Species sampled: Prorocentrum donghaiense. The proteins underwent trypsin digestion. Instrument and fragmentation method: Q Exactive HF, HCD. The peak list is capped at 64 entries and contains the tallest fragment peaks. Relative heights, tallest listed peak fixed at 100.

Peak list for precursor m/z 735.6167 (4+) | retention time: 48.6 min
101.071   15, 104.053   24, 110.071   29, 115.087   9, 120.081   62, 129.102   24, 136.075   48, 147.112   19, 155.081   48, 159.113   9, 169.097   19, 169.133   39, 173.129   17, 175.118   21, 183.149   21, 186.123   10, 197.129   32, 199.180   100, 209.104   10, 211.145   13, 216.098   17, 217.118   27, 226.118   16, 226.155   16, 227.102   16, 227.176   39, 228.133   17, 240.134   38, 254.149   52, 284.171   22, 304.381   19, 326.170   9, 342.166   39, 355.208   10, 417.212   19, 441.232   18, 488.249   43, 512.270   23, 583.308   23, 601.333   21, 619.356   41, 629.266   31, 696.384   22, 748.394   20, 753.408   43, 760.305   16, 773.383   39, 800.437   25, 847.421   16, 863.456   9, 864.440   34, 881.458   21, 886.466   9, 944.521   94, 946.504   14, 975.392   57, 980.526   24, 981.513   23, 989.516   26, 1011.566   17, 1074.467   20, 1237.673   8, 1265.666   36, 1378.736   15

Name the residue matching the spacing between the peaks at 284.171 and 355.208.
The residue matching the gap of 71.037 is alanine (A), residue mass 71.037.

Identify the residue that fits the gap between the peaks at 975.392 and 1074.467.
The step is 99.075; valine (V) has residue mass 99.068 and matches it.

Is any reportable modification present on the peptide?
No, nothing to report.

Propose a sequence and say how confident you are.
VDHNYMTNVPGVYAIGDIVQGPMLAHK
Confidence: 0.99

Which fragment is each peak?
immonium Q = 101.071, immonium M = 104.053, immonium H = 110.071, y1-H2O = 129.102, immonium Y = 136.075, y1 = 147.112, VPG internal = 254.149, y2 = 284.171, y3 = 355.208, PGVY internal = 417.212, y8²⁺ = 441.232, PGVYA internal = 488.249, PGVYAI internal = 601.333, b5 = 629.266, y6 = 696.384, y7 = 753.408, b6 = 760.305, y8-NH3 = 864.440, y8 = 881.458, b8 = 975.392, y9 = 980.526, b9 = 1074.467, y12 = 1265.666, y13 = 1378.736

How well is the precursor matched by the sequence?
Since the calculated m/z is 735.6190, the error works out to -3.2 ppm.

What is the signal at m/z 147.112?
That's y1 at m/z 147.112, in other words the last residue (K), charge 1+.